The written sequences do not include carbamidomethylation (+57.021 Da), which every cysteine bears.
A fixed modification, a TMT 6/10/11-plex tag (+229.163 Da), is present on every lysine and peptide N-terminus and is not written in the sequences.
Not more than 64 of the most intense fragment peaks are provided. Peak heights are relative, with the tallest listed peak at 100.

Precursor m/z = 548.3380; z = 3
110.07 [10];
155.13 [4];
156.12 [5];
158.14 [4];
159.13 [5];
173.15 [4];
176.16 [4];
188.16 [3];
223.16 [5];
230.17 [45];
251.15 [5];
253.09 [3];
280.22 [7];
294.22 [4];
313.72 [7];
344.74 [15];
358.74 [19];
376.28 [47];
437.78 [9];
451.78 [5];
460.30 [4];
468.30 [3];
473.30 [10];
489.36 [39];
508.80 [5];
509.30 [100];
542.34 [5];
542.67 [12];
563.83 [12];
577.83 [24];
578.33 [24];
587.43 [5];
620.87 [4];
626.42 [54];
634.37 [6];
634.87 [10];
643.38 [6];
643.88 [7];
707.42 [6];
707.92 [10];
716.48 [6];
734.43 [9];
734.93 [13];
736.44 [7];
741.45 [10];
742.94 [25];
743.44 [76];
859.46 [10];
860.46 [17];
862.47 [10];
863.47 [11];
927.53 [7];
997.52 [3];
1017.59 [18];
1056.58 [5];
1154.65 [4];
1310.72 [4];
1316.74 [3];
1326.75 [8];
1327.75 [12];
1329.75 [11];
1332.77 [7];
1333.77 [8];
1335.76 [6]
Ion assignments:
- 110.07: immonium H
- 223.16: internal HL-CO
- 230.17: cleaved tag
- 251.15: internal HL
- 253.09: internal DH
- 294.22: b1++
- 313.72: y3++
- 358.74: b2++
- 376.28: y1
- 451.78: b3++
- 489.36: y2
- 509.30: b4++
- 542.34: p-H2O+++
- 577.83: b5++
- 578.33: b5++ isotope
- 587.43: b1
- 626.42: y3
- 634.37: b6++
- 634.87: b6++ isotope
- 716.48: b2
- 741.45: y4
- 927.53: y5
- 1017.59: b4
- 1056.58: y6
- 1154.65: b5
Sequences that fit:
  KEWDHLK (confident, 99%)
Modified residues: only the fixed ones
Monoisotopic mass: 1641.9811 Da
Precursor mass error: +6.7 ppm
Intensity explained: 55%
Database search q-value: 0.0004
From protein: Proton-translocating NADH-quinone oxidoreductase, chain M (Dhaf_3742, B8FRJ8)
Residues: 457-463
Organism: Desulfitobacterium hafniense
Stretches of unproven order: none

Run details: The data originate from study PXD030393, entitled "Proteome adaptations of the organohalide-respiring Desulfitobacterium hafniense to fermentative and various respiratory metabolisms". The sample was taken from Desulfitobacterium hafniense DCB-2. Sample details: strain: DCB-2; material: cells; extract: OFF-Gel peptide fraction; fraction: 09. Proteolysis was carried out with trypsin. The spectra come from Orbitrap Fusion Lumos, and fragmentation was by HCD.